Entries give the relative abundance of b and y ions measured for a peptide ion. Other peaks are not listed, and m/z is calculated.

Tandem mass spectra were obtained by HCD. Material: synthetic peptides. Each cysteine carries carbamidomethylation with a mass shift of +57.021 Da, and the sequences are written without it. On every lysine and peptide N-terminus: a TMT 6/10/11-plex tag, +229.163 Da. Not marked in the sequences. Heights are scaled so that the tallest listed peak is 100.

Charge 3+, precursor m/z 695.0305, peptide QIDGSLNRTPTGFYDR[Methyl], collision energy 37
120.081	8	immonium F
189.135	100	y1
304.162	3	y2
358.229	33	b1
435.211	5	y7(2+)
467.225	3	y3
471.313	10	b2
485.735	2	y8(2+)
557.314	14	b8(2+)
563.786	2	y9(2+)
586.340	48	b3
607.838	5	b9(2+)
614.293	2	y4
643.361	8	b4
671.315	12	y5
706.888	3	b11(2+)
730.393	19	b5
735.399	8	b12(2+)
749.376	75	y13(2+)
772.362	9	y6
806.889	11	y14(2+)
808.933	11	b13(2+)
843.477	9	b6
863.431	9	y15(2+)
869.415	34	y7
890.465	4	b14(2+)
947.978	28	b15(2+)
957.520	9	b7
970.463	15	y8

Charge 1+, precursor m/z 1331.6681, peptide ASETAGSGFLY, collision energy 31
301.207	21	b1
388.239	15	b2
517.282	53	b3
618.330	60	b4
689.367	55	b5
746.388	46	b6
833.420	42	b7
890.442	63	b8
1037.510	100	b9
1150.594	58	b10

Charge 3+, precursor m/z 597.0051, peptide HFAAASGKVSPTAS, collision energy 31
106.050	3	y1
177.087	5	y2
257.652	6	b2(2+)
278.135	3	y3
293.171	16	b3(2+)
328.690	30	b4(2+)
364.208	17	b5(2+)
367.229	7	b1
375.187	35	y4
407.724	5	b6(2+)
436.235	3	b7(2+)
462.219	9	y5
514.298	4	b2
561.288	2	y6
585.335	9	b3
614.864	36	b8(2+)
656.372	9	b4
664.398	51	b9(2+)
707.914	100	b10(2+)
727.409	6	b5
806.964	18	b12(2+)
842.483	3	b13(2+)
975.567	3	y8
1062.599	2	y9

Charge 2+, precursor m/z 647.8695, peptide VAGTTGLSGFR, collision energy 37
175.119	76	y1
322.187	4	y2
329.239	74	b1
379.209	8	y3
400.276	27	b2
457.297	11	b3
466.241	9	y4
558.345	16	b4
579.325	6	y5
636.346	14	y6
659.393	16	b5
716.414	63	b6
737.394	12	y7
829.498	27	b7
838.442	6	y8
895.463	38	y9
916.530	19	b8
966.500	100	y10
973.552	21	b9